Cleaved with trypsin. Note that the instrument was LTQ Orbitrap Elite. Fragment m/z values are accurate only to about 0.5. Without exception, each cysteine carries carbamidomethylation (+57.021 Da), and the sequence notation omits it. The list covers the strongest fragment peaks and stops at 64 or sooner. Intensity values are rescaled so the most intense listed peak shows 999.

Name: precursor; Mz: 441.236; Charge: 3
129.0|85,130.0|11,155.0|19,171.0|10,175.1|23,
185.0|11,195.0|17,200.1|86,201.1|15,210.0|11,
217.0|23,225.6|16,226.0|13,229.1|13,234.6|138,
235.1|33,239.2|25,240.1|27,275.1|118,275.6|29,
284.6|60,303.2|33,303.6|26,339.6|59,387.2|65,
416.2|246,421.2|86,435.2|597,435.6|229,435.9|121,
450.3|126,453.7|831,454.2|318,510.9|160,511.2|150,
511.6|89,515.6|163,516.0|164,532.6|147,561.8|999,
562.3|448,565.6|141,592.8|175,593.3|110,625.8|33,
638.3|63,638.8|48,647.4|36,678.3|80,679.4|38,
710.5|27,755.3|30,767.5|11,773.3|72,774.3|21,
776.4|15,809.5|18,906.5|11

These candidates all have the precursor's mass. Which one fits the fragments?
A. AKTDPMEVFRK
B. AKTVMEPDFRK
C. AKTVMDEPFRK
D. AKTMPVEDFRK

A, i.e. AKTDPMEVFRK.

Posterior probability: 99%
Marked peaks: y1-H2O at 129.0, b2 at 200.1, y4 2+ at 275.1, y2 at 303.2, y5 2+ at 339.6, b7 2+ at 387.2, b4 at 416.2, prec-H2O 3+ at 435.2, y3 at 450.3, y7 2+ at 453.7, y8 2+ at 511.2, y9 2+ at 561.8, y10 2+ at 625.8, y5 at 678.3, y5 M+1 at 679.4, b7-H2O at 755.3, b7 at 773.3, b7 M+1 at 774.3, y6 at 809.5, y7 at 906.5